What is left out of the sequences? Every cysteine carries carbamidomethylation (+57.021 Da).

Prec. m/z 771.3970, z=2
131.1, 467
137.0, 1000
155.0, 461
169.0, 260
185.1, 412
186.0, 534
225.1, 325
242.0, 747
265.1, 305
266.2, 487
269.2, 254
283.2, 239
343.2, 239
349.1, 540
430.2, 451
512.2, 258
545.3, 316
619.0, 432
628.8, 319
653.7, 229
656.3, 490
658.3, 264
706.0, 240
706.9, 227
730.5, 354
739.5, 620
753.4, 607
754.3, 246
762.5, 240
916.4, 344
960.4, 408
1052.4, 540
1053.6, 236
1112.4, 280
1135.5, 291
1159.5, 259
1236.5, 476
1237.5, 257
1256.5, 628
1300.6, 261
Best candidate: LQTM[Oxidation]K[Label:13C(6)15N(2)]EELDFQK[Label:13C(6)15N(2)], probability 0.99
PTMs: oxidation on M4, a heavy SILAC label on K5 and a heavy SILAC label on K12; Chemical formula: C54[13C]12H108N12[15N]4O23S; Theoretical neutral mass: 1540.7778 Da; Mass error: +1.1 ppm; Protein match: Prelamin-A/C (LMNA, P02545); Location: 197-208; Protein's organism: Homo sapiens; Stretches of unproven order: L1-Q2
Peak annotations: y1 at 155.0; y2 at 283.2; y3 at 430.2; y4 at 545.3; y5 at 658.3; y7 at 916.4; y8 at 1052.4; y10 at 1300.6; b2 at 242.0; b3 at 343.2; b9 at 1112.4; y1-18 at 137.0; y2-18 at 265.1; y11-18^2 at 706.0; b2-17 at 225.1; precursor-18^2 at 762.5; y8 M+1 at 1053.6

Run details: The sample was sourced from Homo sapiens. Acquisition was done on Orbitrap Fusion. Expect fragment mass errors of up to 0.5 m/z.